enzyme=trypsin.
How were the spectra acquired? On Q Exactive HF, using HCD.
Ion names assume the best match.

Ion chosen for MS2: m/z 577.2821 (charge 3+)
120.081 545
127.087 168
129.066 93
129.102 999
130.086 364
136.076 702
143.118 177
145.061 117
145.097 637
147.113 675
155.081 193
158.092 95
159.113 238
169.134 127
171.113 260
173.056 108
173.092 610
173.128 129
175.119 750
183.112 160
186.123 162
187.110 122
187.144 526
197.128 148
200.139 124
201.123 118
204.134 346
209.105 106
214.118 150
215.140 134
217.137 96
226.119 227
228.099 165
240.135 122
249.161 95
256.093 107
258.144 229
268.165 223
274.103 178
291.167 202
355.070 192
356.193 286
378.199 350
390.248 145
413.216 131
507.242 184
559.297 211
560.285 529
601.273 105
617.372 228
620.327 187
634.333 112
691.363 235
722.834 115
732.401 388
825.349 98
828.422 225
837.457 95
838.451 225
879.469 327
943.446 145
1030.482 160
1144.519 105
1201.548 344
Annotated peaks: y1-H2O = 129.102; y1 = 147.113; a2 = 145.097; b2 = 173.092; y1-NH3 = 130.086; y4 = 378.199; y2 = 204.134; y12 = 1201.548; y7 = 691.363; int. IGS = 258.144; y8 = 828.422; b3-H2O = 268.165; y3 = 291.167; b2-H2O = 155.081; y2-H2O = 186.123; y10 = 1030.482; y9 = 943.446; y2-NH3 = 187.110; int. IGS-H2O = 240.135; y15^2 = 722.834; y6 = 634.333; y11 = 1144.519; y12^2 = 601.273
Candidate: ATIGSVGNSDHGLE(+14.02)SSGK (very low)
Measured neutral mass: 1728.824 Da